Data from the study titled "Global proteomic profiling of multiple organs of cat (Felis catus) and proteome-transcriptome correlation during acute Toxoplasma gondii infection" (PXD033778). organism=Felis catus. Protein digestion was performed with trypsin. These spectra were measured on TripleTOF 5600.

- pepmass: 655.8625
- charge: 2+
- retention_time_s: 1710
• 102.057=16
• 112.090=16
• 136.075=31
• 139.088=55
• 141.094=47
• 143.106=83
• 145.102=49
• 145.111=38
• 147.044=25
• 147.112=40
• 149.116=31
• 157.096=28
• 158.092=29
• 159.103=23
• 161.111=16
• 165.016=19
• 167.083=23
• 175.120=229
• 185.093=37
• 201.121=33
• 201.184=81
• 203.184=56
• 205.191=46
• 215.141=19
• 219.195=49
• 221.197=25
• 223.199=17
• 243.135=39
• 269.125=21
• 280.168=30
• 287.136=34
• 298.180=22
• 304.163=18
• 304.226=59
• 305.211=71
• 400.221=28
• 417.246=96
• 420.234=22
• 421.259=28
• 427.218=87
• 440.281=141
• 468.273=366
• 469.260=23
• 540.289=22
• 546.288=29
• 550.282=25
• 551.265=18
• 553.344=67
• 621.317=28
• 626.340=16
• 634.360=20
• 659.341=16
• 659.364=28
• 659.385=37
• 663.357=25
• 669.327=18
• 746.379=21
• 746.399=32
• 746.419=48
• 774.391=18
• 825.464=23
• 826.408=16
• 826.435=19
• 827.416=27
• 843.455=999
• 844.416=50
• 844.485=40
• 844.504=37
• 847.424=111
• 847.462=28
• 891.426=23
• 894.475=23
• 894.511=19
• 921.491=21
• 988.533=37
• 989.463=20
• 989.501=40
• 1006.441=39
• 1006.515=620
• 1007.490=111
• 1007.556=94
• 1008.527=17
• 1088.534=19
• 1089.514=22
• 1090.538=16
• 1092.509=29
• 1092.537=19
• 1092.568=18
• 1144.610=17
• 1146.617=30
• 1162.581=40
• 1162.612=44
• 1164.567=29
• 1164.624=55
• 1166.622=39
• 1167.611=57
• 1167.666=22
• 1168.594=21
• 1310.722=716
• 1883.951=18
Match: (itraq8)-YPSLELER, almost certain, 99%
Modified residues: an iTRAQ 8-plex tag on the N-terminus | Elemental formula: C52[13C]7H95N14[15N]O18 | Intensity explained: 49% | Backbone bonds with an ion: 7 of 7 | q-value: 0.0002 | Protein: Heterochromatin protein 1-binding protein 3 (HP1BP3, A0ABI8A7Z1) | Location: 191-198 | Organism: Felis catus | Measured neutral mass: 1309.710 Da
Peak annotations:
| m/z | ion |
|---|---|
| 843.455 | y7 |
| 1310.722 | p |
| 468.273 | b1 |
| 175.120 | y1 |
| 440.281 | a1 |
| 417.246 | y3 |
| 1007.556 | b6 |
| 427.218 | internal PSLE |
| 305.211 | tag ion |
| 287.136 | y2-17 |
| 746.399 | y6 |
| 136.075 | imm(Y) |
| 158.092 | y1-17 |
| 546.288 | y4 |
| 400.221 | y3-17 |
| 659.364 | y5 |
| 894.475 | b5 |
| 634.360 | b3-18 |
| 826.435 | y7-17 |
| 304.163 | y2 |